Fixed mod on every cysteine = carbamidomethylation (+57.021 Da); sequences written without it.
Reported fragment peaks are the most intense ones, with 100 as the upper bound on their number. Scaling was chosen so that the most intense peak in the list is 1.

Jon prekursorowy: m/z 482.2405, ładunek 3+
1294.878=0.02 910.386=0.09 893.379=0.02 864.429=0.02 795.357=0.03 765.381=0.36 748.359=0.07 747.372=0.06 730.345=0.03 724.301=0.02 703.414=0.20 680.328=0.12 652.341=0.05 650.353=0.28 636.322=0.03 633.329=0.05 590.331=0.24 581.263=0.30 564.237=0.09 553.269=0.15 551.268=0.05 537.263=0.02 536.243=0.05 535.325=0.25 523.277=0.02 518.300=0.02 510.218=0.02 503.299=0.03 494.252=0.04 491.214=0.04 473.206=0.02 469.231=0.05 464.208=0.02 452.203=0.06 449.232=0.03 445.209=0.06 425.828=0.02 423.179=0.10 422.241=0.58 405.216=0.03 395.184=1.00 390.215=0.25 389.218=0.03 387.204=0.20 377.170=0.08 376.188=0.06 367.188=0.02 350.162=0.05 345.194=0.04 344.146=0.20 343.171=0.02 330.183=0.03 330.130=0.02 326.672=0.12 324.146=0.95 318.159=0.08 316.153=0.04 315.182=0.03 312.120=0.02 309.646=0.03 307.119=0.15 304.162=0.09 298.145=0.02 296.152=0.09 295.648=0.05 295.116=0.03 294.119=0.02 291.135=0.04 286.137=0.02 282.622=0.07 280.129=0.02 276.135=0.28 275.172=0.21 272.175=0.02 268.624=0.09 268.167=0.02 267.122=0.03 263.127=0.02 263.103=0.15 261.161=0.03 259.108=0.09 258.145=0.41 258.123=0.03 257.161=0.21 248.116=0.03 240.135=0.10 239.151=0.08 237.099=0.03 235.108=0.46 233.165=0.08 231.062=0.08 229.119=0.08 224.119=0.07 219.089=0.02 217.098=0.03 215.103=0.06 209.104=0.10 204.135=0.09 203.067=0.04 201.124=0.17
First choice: WHAWVDDLFQK
Probability correct: 99%
Mods: none; Matched intensity: 64%; Bonds covered: 8 of 10; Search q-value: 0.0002; Observed mass: 1443.700 Da
Peaks accounted for:
* 275.172 = y2
* 422.241 = y3
* 535.325 = y4
* 268.167 = y4(2+)
* 650.353 = y5
* 765.381 = y6
* 324.146 = b2
* 395.184 = b3
* 581.263 = b4
* 291.135 = b4(2+)
* 680.328 = b5
* 795.357 = b6
* 910.386 = b7
* 257.161 = y2-18
* 258.145 = y2-17
* 405.216 = y3-17
* 518.300 = y4-17
* 633.329 = y5-17
* 747.372 = y6-18
* 748.359 = y6-17
* 377.170 = b3-18
* 296.152 = a2
* 367.188 = a3
* 553.269 = a4
* 652.341 = a5
* 201.124 = internal DL-28
* 203.067 = internal DD-28
* 209.104 = internal HA
* 215.103 = internal VD
* 229.119 = internal DL
* 231.062 = internal DD
* 233.165 = internal LF-28
* 258.123 = internal AW
* 261.161 = internal LF
* 276.135 = internal FQ
* 330.130 = internal VDD
* 344.146 = internal DDL
* 376.188 = internal DLF
* 389.218 = internal LFQ
* 491.214 = internal DDLF
* 494.252 = internal HAWV

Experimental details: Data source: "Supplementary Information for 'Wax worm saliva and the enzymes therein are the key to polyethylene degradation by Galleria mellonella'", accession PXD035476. Sample organism: Galleria mellonella. Sample details: material: saliva; time: larva; medium: beeswax. Digestion: trypsin. Spectra from Q Exactive HF.